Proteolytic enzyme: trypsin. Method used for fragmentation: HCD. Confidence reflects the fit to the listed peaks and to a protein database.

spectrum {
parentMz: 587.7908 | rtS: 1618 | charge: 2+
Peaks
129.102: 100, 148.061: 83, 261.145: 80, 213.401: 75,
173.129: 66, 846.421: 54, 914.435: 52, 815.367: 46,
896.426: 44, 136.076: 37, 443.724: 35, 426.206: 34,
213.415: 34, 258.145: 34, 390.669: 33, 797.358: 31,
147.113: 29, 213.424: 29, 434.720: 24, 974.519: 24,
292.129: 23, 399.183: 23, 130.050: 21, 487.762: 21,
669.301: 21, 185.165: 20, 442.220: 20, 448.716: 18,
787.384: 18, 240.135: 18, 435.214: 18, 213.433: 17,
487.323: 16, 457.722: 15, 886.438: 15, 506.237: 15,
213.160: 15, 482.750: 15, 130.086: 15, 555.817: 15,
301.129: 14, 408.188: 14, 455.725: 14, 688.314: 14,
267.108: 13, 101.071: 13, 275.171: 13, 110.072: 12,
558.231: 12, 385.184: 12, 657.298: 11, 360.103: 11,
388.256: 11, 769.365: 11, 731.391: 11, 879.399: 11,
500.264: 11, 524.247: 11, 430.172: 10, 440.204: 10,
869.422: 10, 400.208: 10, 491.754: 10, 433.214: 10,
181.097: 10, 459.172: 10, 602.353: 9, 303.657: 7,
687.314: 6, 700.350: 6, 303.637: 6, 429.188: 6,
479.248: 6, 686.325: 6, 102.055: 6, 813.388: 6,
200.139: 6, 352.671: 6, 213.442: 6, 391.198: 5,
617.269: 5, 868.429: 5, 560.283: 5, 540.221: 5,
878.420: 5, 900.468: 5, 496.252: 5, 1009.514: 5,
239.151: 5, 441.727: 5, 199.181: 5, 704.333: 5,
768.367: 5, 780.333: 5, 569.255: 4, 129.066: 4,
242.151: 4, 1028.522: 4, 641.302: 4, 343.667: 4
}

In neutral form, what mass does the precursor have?
That works out to 1173.567 Da: (m/z − 1.00728) × 2.

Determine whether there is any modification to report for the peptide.
No.

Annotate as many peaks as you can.
immonium Q (101.071); a1 (102.055); immonium H (110.072); y1-H2O (130.050); immonium Y (136.076); y1 (148.061); b2-H2O (240.135); b2 (258.145); y2 (261.145); internal YQV (391.198); b6-H2O++ (399.183); b6++ (408.188); internal HYQ (429.188); internal EHY (430.172); b7-H2O++ (448.716); b7++ (457.722); a4 (496.252); b4-H2O (506.237); b4 (524.247); internal EHYQ (558.231); b5-H2O (669.301); b5 (687.314); b6-H2O (797.358); b6 (815.367); a7 (886.438); b7-H2O (896.426); b7 (914.435); b8-H2O (1009.514)

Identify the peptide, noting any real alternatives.
EKEHYQVLE
P(correct): 99%
Another precursor seems to contribute: SLKDEDVLQK, 2+, precursor 587.82. Ions: y1 (147.113); y2 (275.171); y3 (388.256); y4 (487.323); y5 (602.353); b6 (688.314); y6 (731.391); b7 (787.384); y7 (846.421); b8 (900.468); y8 (974.519); b9 (1028.522)